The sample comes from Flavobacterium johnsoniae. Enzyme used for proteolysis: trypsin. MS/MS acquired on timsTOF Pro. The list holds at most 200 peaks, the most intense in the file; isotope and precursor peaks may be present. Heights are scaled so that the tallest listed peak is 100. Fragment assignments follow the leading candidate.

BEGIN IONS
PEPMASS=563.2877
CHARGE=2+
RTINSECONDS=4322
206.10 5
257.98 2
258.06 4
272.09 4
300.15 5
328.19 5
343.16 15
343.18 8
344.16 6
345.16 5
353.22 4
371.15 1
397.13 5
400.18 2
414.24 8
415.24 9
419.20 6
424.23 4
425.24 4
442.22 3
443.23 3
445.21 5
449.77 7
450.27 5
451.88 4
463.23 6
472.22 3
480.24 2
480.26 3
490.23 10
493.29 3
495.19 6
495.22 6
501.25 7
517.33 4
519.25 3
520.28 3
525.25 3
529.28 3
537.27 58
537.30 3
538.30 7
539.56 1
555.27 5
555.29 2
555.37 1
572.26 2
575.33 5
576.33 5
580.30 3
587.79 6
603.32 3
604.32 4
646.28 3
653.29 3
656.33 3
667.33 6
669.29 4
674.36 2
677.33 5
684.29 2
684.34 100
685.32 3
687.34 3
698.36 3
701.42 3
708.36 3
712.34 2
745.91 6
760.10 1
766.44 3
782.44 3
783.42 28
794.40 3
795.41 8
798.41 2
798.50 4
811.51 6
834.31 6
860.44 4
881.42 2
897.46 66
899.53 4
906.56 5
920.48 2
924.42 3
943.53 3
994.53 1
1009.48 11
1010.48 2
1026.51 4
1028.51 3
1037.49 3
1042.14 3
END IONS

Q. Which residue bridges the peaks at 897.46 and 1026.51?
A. The gap equals 129.05 and corresponds to glutamate (E), which has a residue mass of 129.04.

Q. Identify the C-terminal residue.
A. R = arginine.

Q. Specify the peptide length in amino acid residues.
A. Number of residues: 10.

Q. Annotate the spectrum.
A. 480.26 y4, 537.27 y5, 684.34 y6, 783.42 y7, 897.46 y8, 1026.51 y9, 343.16 b3, 442.22 b4, 463.23 y4-NH3, 667.33 y6-NH3, 1009.48 y9-NH3, 572.26 b5-NH3, 685.32 b7-H2O, 414.24 a4, 490.23 internal ENVF, 344.16 b3 isotope, 1010.48 y9-NH3 isotope

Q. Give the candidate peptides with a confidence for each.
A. VENVFGGTFR
How sure: very strong, 99%